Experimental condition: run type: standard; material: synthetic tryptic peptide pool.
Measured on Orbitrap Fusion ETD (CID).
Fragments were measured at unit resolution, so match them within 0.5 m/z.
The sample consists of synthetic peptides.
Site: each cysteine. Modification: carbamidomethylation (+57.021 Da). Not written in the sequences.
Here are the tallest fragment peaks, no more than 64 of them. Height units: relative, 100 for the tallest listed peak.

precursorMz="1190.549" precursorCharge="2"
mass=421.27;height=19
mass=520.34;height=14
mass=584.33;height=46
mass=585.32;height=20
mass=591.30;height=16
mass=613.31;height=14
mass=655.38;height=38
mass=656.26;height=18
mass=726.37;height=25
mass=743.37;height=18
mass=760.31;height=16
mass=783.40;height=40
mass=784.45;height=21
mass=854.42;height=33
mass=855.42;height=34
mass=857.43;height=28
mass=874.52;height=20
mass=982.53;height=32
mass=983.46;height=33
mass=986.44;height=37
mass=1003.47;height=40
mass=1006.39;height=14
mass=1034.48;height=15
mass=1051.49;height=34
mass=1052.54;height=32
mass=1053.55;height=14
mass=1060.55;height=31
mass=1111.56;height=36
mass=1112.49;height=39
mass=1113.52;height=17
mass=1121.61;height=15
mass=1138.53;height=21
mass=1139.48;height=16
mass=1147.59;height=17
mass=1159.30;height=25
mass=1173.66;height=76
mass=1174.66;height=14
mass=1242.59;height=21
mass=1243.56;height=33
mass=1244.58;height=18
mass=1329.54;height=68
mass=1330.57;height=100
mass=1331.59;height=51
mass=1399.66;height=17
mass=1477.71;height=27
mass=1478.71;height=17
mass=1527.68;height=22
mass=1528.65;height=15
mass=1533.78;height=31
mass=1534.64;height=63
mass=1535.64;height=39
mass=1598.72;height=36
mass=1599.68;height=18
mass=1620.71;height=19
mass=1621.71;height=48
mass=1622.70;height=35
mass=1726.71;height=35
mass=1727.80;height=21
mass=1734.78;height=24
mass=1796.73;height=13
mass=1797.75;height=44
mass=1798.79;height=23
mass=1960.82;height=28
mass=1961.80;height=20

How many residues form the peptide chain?
Its length is 21 residues.

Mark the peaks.
y3 +VM(ox)R (421.27); y4 +Y (584.33); y5 +A (655.38); y6 +Q (783.40); y7 +A (854.42); y8 +Q (982.53); y9 +E (1111.56); y10 +M (1242.59); y11 +S (1329.54); y13 +GF (1533.78); y14 +S (1620.71); b7 (760.31); b10 +SGF (1051.49); b11 +S (1138.53); b17 (1796.73); b7-NH3 (743.37); y4 M+1 (585.32); y5 M+1 (656.26); y6 M+1 (784.45); b11 M+1 (1139.48)

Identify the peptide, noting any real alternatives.
ADALFELSGFSMEQAQAYVM(ox)R, secure

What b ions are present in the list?
b7, b10, b11 and b17.